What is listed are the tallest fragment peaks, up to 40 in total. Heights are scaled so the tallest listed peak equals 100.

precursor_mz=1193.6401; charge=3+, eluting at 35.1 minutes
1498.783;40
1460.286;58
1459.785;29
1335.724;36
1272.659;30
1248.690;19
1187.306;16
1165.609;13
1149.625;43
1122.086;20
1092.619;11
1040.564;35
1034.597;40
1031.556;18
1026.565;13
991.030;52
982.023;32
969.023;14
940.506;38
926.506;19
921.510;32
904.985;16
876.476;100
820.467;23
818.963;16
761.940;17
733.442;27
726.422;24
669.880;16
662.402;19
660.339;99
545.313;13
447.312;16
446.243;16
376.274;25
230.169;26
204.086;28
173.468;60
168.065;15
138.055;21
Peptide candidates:
1. [TMT6plex]-SEVN[Deamidated]GRPLAALLANDGATVYSVDITGVQLFTR picked at isotope +1: 0.90
Modified residues: a TMT 6/10/11-plex tag on the N-terminus and deamidation on N4
Calculated monoisotopic mass: 3576.8991 Da
Backbone bonds with an ion: 18 of 31
Measured neutral mass: 3577.898 Da (M+1 peak)
Peak identities: 230.169 -> tag ion, 446.243 -> b2, 545.313 -> b3, 660.339 -> b4, 669.880 -> b11++, 726.422 -> b12++, 761.940 -> b13++, 818.963 -> b14++, 820.467 -> y7, 876.476 -> b15++, 904.985 -> b16++, 921.510 -> y8, 940.506 -> b17++, 982.023 -> b18-H2O++, 991.030 -> b18++, 1031.556 -> b19-H2O++, 1034.597 -> y9, 1040.564 -> b19++, 1122.086 -> b20++, 1149.625 -> y10, 1165.609 -> b21++, 1187.306 -> prec-H2O+++, 1248.690 -> y11, 1272.659 -> b23++, 1335.724 -> y12, 1459.785 -> y28++, 1460.286 -> y28++ isotope, 1498.783 -> y13

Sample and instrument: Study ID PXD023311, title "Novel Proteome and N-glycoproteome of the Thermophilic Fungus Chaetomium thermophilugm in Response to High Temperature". The material is from Thermochaetoides thermophila. Sample conditions: strain: CGMCC 3.17990; material: mycelium; medium: CCM medium; time: 3 days growth; temperature: 30, 50 and 55 °C mixed in one TMT set; fraction: 14. Protease used: trypsin. Recorded with HCD fragmentation (instrument: Q Exactive Plus).